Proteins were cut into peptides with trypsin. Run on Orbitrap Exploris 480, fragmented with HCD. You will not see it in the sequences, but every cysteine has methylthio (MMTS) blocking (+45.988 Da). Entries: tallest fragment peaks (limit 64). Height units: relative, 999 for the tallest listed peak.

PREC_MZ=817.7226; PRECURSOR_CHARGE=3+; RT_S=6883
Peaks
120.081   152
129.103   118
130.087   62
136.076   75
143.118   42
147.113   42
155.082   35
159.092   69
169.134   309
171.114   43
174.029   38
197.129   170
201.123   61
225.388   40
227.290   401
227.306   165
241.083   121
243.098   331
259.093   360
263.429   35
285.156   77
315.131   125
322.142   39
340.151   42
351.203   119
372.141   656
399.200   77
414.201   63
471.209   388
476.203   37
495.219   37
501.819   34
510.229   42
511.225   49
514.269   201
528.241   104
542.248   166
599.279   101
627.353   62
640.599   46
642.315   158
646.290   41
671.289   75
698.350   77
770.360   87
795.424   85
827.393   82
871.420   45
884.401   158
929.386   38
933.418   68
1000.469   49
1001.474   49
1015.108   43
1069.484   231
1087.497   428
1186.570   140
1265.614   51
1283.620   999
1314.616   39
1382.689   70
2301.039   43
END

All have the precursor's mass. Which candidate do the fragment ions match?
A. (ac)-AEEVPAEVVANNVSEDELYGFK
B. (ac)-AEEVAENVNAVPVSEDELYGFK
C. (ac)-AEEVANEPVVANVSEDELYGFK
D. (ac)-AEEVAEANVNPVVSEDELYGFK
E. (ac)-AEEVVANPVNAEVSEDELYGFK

Candidate B: (ac)-AEEVAENVNAVPVSEDELYGFK.

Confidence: almost certain
Assigned peaks:
| m/z | ion |
|---|---|
| 147.113 | y1 |
| 351.203 | y3 |
| 514.269 | y4 |
| 627.353 | y5 |
| 871.420 | y7 |
| 1000.469 | y8 |
| 1087.497 | y9 |
| 1186.570 | y10 |
| 1283.620 | y11 |
| 642.315 | y11(2+) |
| 1382.689 | y12 |
| 243.098 | b2 |
| 372.141 | b3 |
| 471.209 | b4 |
| 542.248 | b5 |
| 671.289 | b6 |
| 884.401 | b8 |
| 1069.484 | b10 |
| 1265.614 | b12 |
| 129.103 | y1-H2O |
| 130.087 | y1-NH3 |
| 143.118 | int VA-CO |
| 169.134 | int VP-CO |
| 171.114 | int VA |
| 197.129 | int VP |
| 241.083 | int EE-H2O |
| 259.093 | int EE |
| 285.156 | int VNA |
| 315.131 | int AEN |
| 399.200 | int NVNA |
| 414.201 | int VAEN |
| 120.081 | immonium F |
| 136.076 | immonium Y |
| 1001.474 | y8 M+1 |